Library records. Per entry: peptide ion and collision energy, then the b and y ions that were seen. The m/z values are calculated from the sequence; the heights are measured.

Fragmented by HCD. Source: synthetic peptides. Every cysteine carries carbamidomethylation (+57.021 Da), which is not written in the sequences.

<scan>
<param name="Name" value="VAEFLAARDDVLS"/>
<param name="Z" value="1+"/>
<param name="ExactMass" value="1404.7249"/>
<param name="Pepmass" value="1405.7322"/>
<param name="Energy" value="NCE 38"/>
<masses>171.113 300.155 447.224 560.308 631.345 702.382 704.357 775.394 846.432 858.483 959.516 973.510 1088.537 1106.584 1187.605 1300.690</masses>
<heights>58 100 40 15 13 6 8 6 7 11 4 25 100 18 6 7</heights>
<annotation>"b2" "b3" "b4" "b5" "b6" "b7" "y6" "y7" "y8" "b8" "y9" "b9" "b10" "y10" "b11" "b12"</annotation>
</scan>

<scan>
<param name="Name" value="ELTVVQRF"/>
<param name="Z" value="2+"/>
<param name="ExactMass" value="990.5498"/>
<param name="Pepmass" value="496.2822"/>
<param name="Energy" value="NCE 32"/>
<masses>166.086 243.134 275.161 322.187 344.182 450.246 549.314 648.383 749.430 862.515</masses>
<heights>11 11 1 9 4 38 100 38 70 2</heights>
<annotation>"y1" "b2" "y4 2+" "y2" "b3" "y3" "y4" "y5" "y6" "y7"</annotation>
</scan>

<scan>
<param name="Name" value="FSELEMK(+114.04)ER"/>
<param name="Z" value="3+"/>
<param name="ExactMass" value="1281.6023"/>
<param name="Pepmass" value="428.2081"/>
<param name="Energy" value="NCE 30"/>
<masses>175.119 235.108 273.653 304.162 339.174 364.150 460.237 477.234 546.299 568.274 606.277 677.340 806.383 919.467</masses>
<heights>36 27 4 78 13 26 14 11 99 3 5 100 84 45</heights>
<annotation>"y1" "b2" "y3 2+" "y2" "y4 2+" "b3" "y6 2+" "b4" "y3" "y8 2+" "b5" "y4" "y5" "y6"</annotation>
</scan>

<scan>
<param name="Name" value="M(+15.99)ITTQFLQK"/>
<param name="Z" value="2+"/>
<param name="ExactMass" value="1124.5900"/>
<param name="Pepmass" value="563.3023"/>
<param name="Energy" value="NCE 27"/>
<masses>147.113 261.127 275.171 362.174 388.255 433.243 463.222 535.324 591.281 663.382 738.349 764.430 865.478 978.562</masses>
<heights>14 31 9 13 8 1 6 16 3 9 4 26 100 13</heights>
<annotation>"y1" "b2" "y2" "b3" "y3" "y7 2+" "b4" "y4" "b5" "y5" "b6" "y6" "y7" "y8"</annotation>
</scan>

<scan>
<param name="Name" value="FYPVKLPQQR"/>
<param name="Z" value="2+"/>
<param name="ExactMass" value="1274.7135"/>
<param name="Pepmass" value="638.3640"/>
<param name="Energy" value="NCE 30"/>
<masses>175.119 311.139 385.238 408.192 434.772 483.298 528.289 564.830 641.373 748.439 769.468 868.536 965.589</masses>
<heights>2 8 11 3 3 100 31 9 21 3 23 7 36</heights>
<annotation>"y1" "b2" "y6 2+" "b3" "y7 2+" "y8 2+" "y4" "y9 2+" "y5" "b6" "y6" "y7" "y8"</annotation>
</scan>

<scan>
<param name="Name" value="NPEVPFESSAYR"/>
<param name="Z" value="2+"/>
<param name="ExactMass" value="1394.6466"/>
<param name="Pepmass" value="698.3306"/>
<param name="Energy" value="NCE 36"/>
<masses>175.119 212.103 338.182 341.146 409.219 440.214 478.727 496.251 583.283 712.326 859.394 956.447 1055.516 1184.558</masses>
<heights>8 35 1 32 1 3 3 2 11 6 8 100 13 5</heights>
<annotation>"y1" "b2" "y2" "b3" "y3" "b4" "y8 2+" "y4" "y5" "y6" "y7" "y8" "y9" "y10"</annotation>
</scan>

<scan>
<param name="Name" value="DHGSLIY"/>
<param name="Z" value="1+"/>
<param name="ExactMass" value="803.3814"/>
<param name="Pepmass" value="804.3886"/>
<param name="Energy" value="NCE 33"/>
<masses>182.081 253.093 295.165 310.115 397.147 510.231 623.315 689.362</masses>
<heights>2 100 7 57 89 97 50 5</heights>
<annotation>"y1" "b2" "y2" "b3" "b4" "b5" "b6" "y6"</annotation>
</scan>

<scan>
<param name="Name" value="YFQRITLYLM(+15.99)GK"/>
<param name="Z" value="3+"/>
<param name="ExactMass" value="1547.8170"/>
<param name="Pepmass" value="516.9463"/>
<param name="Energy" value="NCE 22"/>
<masses>298.153 311.139 314.162 351.170 354.695 370.704 405.219 421.228 461.761 464.254 543.293 555.821 595.299 619.850 627.317 693.384 708.383 740.401 809.430 841.449 922.515</masses>
<heights>3 14 7 3 5 4 16 1 7 12 3 8 3 100 29 41 4 14 7 5 5</heights>
<annotation>"b4 2+" "b2" "y5 2+" "y3" "b5 2+" "y6 2+" "b6 2+" "y7 2+" "b7 2+" "y4" "b8 2+" "y9 2+" "b4" "y10 2+" "y5" "y11 2+" "b5" "y6" "b6" "y7" "b7"</annotation>
</scan>